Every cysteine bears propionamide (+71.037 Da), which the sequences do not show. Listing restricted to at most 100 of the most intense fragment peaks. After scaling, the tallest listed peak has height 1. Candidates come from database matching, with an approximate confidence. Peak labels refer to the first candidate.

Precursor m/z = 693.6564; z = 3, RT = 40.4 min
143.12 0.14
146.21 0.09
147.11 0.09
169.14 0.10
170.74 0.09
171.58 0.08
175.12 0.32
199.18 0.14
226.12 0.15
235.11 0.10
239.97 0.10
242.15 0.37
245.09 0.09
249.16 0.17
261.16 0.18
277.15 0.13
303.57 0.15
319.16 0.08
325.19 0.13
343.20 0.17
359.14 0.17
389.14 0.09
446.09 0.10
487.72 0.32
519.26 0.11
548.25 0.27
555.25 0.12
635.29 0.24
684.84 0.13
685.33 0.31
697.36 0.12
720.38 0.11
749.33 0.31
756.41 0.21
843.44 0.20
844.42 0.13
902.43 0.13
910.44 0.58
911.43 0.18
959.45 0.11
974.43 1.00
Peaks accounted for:
| m/z | ion |
|---|---|
| 175.12 | y1 +R |
| 548.25 | y4 +PM[Oxidation]E |
| 635.29 | y5 +S |
| 749.33 | y6 +N |
| 974.43 | y8 +PQ |
| 487.72 | y8 2+ |
| 242.15 | b2 +IQ |
| 343.20 | b3 +T |
| 910.44 | y8-CH4SO |
| 325.19 | b3-H2O |
| 843.44 | b9-H2O |
| 844.42 | b9-NH3 |
| 226.12 | int PQ |
| 235.11 | int SF |
| 245.09 | int PM[Oxidation] |
| 359.14 | int GGPM[Oxidation] |
Match: IQTVSFAGGPM[Oxidation]PQNSPM[Oxidation]ER (confidence 90%)
Formula: C87H139N25O30S2
Matched intensity: 58%
Backbone bonds with an ion: 7 of 18
Observed mass: 2077.947 Da

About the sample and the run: The biological material was derived from Bos taurus. Sample conditions: strain: German Holstein; material: kidney cortex and medulla; medium: total mixed ration, 15% crude protein. The protease here was trypsin. Note that the instrument was Q Exactive HF.